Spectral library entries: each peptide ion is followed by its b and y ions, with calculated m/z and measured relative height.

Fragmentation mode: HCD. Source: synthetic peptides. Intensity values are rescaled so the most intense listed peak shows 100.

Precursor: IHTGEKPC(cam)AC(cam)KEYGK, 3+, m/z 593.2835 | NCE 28
147.113 2 y(1)
204.134 4 y(2)
251.150 47 b(2)
352.198 5 b(3)
367.198 5 y(3)
496.240 1 y(4)
556.747 6 y(9)²⁺
620.794 5 y(10)²⁺
666.357 1 b(6)
706.326 2 b(12)²⁺
713.826 17 y(12)²⁺
764.350 100 y(13)²⁺
784.366 1 y(6)
816.369 2 b(14)²⁺
832.880 3 y(14)²⁺
855.403 1 y(7)
1112.486 9 y(9)

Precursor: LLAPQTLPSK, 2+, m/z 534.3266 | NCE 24
227.175 71 b(2)
298.213 38 b(3)
331.198 15 y(3)
385.724 69 y(7)²⁺
421.243 64 y(8)²⁺
444.282 2 y(4)
477.785 3 y(9)²⁺
545.329 4 y(5)
624.372 2 b(6)
673.388 4 y(6)
737.456 4 b(7)
770.441 100 y(7)
841.478 84 y(8)
954.562 8 y(9)

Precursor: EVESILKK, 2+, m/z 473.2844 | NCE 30
147.113 31 y(1)
229.118 20 b(2)
275.208 33 y(2)
294.708 5 y(5)²⁺
358.161 2 b(3)
359.229 14 y(6)²⁺
388.292 32 y(3)
408.763 12 y(7)²⁺
445.193 2 b(4)
501.376 16 y(4)
558.277 2 b(5)
588.408 66 y(5)
717.451 100 y(6)
799.456 6 b(7)
816.519 7 y(7)

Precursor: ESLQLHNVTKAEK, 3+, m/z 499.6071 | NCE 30
147.113 21 y(1)
217.082 6 b(2)
276.155 7 y(2)
288.671 4 y(5)²⁺
338.205 2 y(6)²⁺
347.193 20 y(3)
395.227 7 y(7)²⁺
463.756 75 y(8)²⁺
475.287 13 y(4)
520.298 84 y(9)²⁺
575.814 100 b(10)²⁺
584.328 39 y(10)²⁺
640.870 35 y(11)²⁺
675.404 12 y(6)
675.854 9 b(12)²⁺
684.386 21 y(12)²⁺
789.446 38 y(7)
926.505 13 y(8)
1022.527 2 b(9)
1039.589 4 y(9)

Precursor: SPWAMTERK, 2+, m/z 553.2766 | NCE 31
147.113 10 y(1)
185.092 33 b(2)
303.214 8 y(2)
368.195 2 y(6)²⁺
371.171 27 b(3)
432.257 7 y(3)
442.208 24 b(4)
461.234 36 y(7)²⁺
480.224 5 b(8)²⁺
509.761 72 y(8)²⁺
533.304 27 y(4)
573.249 4 b(5)
664.345 70 y(5)
674.297 2 b(6)
735.382 100 y(6)
921.461 68 y(7)
959.440 4 b(8)
1018.514 2 y(8)

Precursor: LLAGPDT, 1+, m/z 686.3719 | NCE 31
120.066 2 y(1)
227.175 22 b(2)
235.092 6 y(2)
298.213 4 b(3)
332.145 100 y(3)
355.234 3 b(4)
389.167 52 y(4)
460.204 24 y(5)
573.288 5 y(6)